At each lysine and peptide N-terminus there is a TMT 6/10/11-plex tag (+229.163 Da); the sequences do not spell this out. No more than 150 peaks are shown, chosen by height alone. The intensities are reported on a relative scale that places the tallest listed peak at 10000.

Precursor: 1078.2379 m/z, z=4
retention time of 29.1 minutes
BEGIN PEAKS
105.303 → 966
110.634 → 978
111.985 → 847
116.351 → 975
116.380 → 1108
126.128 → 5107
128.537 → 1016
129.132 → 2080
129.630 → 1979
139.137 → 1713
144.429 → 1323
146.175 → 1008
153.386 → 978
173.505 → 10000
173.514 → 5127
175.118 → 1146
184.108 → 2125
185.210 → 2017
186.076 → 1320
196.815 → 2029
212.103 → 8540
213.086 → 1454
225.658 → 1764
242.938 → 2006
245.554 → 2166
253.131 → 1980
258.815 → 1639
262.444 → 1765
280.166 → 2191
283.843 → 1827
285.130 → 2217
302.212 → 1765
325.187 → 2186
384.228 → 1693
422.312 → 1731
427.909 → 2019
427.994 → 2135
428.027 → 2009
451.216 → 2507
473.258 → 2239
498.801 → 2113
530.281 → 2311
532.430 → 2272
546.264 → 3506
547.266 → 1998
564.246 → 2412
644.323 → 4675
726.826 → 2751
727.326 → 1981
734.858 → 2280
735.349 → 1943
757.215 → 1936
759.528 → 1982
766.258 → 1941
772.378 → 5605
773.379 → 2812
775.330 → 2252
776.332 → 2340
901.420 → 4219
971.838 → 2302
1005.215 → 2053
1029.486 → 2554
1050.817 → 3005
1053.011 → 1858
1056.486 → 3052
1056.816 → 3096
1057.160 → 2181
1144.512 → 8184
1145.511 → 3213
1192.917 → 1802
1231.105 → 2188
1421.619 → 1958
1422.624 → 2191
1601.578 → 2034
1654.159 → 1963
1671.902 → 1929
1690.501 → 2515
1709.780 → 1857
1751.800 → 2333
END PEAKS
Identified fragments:
m/z 126.128: reporter
m/z 129.132: reporter
m/z 175.118: y1
m/z 325.187: int(PNI)
m/z 473.258: b2
m/z 530.281: b3
m/z 546.264: y4
m/z 547.266: y4+i
m/z 644.323: b4
m/z 726.826: y13^2
m/z 727.326: y13^2+i
m/z 772.378: b5
m/z 773.379: b5+i
m/z 775.330: y6
m/z 901.420: b6
m/z 1029.486: b7
m/z 1144.512: b8
m/z 1145.511: b8+i
m/z 1421.619: y23^2
m/z 1709.780: b14-17
Ranked matches:
1. DQGNQEQDPNISNGEEEEEKEPGEVGTHNDNQER, 0.90
Molecular formula: C167[13C]8H271N51[15N]2O74 | Precursor error: -1.3 ppm | Share of listed intensity explained: 32% | Backbone bonds with an ion: 12 of 33 | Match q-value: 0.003 | Protein match: SPARC-like protein 1 (SPARCL1, Q14515) | Location: 187-220 | Protein's organism: Homo sapiens | Neutral mass: 4308.922 Da | Residues the ladder does not order: D1-Q2, P9-I11, S12-E21, P22-H28, N29-D30, N31-E33

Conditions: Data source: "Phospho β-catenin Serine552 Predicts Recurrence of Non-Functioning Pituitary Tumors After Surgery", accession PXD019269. The material is from Homo sapiens. The sample: material: pituitary tumour tissue; clinical group: non-functioning pituitary tumour; extract: TiO2 phosphopeptide enrichment; tmt channels: non-invasive/non-recurrent (126), invasive (127, 129), recurrent (130); fraction: bRPLC fraction 7. Proteolytic enzyme: trypsin. MS instrument: LTQ Orbitrap | fragmentation: HCD.